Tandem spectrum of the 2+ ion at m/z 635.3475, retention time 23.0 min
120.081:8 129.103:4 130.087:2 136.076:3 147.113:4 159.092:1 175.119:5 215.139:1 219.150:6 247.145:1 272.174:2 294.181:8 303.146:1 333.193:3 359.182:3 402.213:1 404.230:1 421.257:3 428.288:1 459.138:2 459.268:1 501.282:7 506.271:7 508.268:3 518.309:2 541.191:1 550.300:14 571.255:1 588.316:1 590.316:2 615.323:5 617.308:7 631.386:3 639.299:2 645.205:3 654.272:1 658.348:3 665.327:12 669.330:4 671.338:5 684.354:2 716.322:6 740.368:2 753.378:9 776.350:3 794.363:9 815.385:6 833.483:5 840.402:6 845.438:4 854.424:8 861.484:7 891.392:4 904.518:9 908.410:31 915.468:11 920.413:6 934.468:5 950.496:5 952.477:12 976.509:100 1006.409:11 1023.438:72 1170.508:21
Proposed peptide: YRVVLTEDFK, confident
Mods: none
Precursor error: +3.1 ppm
Intensity explained: 31%
Backbone bonds with an ion: 5 of 9
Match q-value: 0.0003
Source protein: Enoyl reductase (ER) domain-containing protein (PPAR00522_LOCUS15430, A0A7S0VAU5)
Peak annotations: Imm-F (120.081); y1-H2O (129.103); y1-NH3 (130.087); Imm-Y (136.076); y1 (147.113); y2 (294.181); b2-NH3 (303.146); b3-NH3 (402.213); b4-NH3 (501.282); b4 (518.309); b5 (631.386); y5 (639.299); a7 (833.483); b7 (861.484); b8 (976.509)

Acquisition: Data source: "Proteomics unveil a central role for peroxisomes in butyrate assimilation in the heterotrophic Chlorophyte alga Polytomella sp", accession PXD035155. Origin (species): Polytomella sp. SAG 198.80. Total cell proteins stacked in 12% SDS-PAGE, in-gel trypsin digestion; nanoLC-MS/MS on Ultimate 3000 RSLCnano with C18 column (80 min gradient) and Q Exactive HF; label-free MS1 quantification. Sample details: strain: SAG 198.80; material: cells; medium: HBP medium with butyrate (1 gC/L); time: exponential growth phase. Digestion protease: trypsin. The mass spectrometer was Q Exactive HF.